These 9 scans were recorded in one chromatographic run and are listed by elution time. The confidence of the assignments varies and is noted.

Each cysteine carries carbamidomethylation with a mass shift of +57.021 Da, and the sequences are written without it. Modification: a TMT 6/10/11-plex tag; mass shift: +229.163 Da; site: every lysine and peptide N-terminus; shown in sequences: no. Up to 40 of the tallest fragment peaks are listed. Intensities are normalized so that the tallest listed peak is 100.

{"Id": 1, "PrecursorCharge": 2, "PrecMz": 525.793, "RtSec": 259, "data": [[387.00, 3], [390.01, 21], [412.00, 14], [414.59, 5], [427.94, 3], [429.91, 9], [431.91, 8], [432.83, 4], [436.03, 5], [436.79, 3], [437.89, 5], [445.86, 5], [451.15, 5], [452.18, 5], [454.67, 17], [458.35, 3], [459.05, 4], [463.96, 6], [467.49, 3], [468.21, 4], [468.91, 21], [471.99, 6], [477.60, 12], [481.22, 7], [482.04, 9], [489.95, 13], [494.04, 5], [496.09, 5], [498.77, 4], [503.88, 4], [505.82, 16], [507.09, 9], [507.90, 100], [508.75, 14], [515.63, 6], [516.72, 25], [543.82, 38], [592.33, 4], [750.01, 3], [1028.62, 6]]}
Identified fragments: no ion series assigned
Putative peptide: no reliable match

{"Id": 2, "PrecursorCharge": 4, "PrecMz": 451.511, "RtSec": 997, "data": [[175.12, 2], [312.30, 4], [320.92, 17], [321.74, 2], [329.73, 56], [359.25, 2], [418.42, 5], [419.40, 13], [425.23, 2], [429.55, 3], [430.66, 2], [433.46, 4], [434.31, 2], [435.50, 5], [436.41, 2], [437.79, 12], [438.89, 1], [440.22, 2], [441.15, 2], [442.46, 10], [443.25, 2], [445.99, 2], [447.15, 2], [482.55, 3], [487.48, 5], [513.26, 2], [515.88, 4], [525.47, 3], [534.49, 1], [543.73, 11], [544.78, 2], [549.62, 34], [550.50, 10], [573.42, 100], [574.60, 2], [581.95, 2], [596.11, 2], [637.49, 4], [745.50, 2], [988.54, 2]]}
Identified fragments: no ion series assigned
Putative peptide: no reliable match

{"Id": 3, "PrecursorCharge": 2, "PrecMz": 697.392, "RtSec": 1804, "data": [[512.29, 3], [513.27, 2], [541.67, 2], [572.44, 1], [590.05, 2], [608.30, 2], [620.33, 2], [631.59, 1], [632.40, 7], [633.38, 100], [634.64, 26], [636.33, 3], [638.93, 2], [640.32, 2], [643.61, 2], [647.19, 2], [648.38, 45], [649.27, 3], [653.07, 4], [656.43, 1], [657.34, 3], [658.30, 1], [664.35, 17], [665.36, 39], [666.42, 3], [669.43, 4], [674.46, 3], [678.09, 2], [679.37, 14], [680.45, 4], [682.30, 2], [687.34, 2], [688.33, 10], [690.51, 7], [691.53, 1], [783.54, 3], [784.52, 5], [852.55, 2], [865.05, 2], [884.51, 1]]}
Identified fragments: no ion series assigned
Putative peptide: no reliable match

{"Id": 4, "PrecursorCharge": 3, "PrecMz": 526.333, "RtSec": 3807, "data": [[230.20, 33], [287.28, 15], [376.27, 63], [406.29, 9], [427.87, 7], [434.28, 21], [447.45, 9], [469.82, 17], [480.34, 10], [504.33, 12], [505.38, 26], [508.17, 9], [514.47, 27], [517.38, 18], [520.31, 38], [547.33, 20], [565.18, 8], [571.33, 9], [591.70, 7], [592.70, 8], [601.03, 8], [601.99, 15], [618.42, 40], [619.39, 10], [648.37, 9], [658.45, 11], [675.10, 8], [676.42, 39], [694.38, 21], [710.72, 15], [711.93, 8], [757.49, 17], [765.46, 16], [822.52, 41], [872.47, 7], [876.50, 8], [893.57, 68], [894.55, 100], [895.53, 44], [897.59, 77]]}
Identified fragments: no ion series assigned
Putative peptide: none found

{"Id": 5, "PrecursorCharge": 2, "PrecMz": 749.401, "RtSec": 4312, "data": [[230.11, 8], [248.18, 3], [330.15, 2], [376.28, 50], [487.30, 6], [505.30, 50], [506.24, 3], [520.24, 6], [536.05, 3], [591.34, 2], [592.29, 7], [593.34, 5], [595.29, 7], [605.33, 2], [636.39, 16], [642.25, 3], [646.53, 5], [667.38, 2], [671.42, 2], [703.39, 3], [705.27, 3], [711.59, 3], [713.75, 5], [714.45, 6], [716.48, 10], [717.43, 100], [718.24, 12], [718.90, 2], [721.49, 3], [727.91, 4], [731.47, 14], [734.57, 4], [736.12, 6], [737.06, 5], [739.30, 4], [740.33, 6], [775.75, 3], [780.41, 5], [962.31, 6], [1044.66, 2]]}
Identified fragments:
376.28,y(1)
962.31,b(6)
740.33,precursor-H2O^2
780.41,y(4)
536.05,y(2)
605.33,b(3)
Putative peptide: NFNLPM[Oxidation]CK, probability 0.35 or something else, probability 0.65

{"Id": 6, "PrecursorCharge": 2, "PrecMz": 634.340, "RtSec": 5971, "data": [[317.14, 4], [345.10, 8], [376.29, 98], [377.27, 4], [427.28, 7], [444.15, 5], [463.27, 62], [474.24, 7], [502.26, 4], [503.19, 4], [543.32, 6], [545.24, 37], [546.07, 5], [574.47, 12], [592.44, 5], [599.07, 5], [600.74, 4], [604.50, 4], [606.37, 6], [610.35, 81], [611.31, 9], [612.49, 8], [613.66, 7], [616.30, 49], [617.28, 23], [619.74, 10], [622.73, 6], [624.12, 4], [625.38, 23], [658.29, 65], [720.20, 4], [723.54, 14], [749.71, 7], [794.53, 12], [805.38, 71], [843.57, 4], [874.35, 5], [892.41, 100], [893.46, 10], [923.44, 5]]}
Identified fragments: no ion series assigned
Putative peptide: none found

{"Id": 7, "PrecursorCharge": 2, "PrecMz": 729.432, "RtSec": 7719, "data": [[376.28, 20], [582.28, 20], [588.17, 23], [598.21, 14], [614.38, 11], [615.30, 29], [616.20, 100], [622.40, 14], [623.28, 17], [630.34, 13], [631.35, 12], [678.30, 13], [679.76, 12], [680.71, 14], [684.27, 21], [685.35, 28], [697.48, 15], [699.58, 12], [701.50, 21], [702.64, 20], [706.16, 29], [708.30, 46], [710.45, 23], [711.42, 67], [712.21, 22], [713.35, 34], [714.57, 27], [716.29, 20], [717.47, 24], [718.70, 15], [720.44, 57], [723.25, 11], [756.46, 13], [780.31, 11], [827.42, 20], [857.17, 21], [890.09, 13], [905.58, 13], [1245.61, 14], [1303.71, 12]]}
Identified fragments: no ion series assigned
Putative peptide: no peptide assigned

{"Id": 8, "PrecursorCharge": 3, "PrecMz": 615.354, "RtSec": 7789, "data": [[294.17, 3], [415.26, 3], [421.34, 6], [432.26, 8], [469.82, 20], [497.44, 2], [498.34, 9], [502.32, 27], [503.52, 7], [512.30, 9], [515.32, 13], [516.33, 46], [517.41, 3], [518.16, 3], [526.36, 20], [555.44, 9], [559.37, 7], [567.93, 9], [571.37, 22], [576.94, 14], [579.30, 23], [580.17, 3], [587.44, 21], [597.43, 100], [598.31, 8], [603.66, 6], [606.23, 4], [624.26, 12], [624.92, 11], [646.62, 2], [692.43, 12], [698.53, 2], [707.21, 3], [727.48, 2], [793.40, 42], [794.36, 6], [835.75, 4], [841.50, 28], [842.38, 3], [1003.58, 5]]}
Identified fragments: no ion series assigned
Putative peptide: none found

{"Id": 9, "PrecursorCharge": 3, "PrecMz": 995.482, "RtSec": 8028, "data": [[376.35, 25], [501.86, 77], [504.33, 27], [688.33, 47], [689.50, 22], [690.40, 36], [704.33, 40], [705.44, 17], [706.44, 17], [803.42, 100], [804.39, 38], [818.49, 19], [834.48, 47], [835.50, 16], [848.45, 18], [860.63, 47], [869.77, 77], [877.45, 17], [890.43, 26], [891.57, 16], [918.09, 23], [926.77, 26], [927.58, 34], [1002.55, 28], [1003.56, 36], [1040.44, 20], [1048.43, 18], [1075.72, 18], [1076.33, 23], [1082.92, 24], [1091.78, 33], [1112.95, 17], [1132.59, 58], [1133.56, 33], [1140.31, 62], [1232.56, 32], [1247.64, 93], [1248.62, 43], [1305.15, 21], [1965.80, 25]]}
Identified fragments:
704.33,y(5)
926.77,b(14)^2 or y(15)-NH3^2
890.43,y(7) or b(6)
1965.80,y(16)
376.35,y(1)
1048.43,b(16)^2 or y(17)^2
705.44,y(5) 13C
1112.95,b(17)^2 or y(18)^2
Putative peptide: M[Oxidation]PGETEEPRPPEQQDQEGGEAAK, probability 0.65 or something else, probability 0.35

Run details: Species sampled: Homo sapiens. Sample conditions: fraction: 18. Digest: trypsin. These are CID spectra acquired on Orbitrap Fusion Lumos. Fragment tolerance: 0.5 m/z.